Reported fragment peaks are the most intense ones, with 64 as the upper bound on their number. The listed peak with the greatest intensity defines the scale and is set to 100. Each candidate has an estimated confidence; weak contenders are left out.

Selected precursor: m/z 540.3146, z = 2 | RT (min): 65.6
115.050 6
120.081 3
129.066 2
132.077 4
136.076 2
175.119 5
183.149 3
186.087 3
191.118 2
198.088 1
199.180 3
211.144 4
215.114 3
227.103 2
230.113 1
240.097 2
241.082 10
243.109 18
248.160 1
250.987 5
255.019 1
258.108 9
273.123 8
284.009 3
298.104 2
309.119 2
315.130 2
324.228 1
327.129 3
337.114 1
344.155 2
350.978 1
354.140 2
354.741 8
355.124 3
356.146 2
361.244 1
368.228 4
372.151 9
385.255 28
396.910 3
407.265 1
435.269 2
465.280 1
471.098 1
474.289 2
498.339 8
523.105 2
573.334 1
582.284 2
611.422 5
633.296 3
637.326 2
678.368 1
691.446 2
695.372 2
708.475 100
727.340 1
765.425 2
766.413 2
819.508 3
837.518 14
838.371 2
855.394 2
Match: GGQEPLLPLR
Confidence in the match: 0.99
Alternatives: none
PTMs: none | Formula: C48H82N14O14 | Precursor mass error: +1.1 ppm | Explained intensity: 75% | Taxon: Homo sapiens
Assigned peaks:
  115.050 b2
  175.119 y1
  183.149 PL-CO internal
  186.087 GQ internal
  211.144 PL internal
  215.114 a3
  227.103 EP internal
  230.113 QE-CO internal
  240.097 QE-H2O internal
  243.109 b3
  258.108 QE internal
  315.130 GQE internal
  324.228 PLL internal
  344.155 a4
  354.140 b4-H2O
  354.741 y6++
  355.124 b4-NH3
  368.228 y3-NH3
  372.151 b4
  385.255 y3
  474.289 y8-H2O++
  498.339 y4
  582.284 b6
  611.422 y5
  691.446 y6-NH3
  695.372 b7
  708.475 y6
  819.508 y7-H2O
  837.518 y7

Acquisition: Organism of origin: Homo sapiens. The peptides result from digestion with trypsin. Precursors were fragmented using HCD.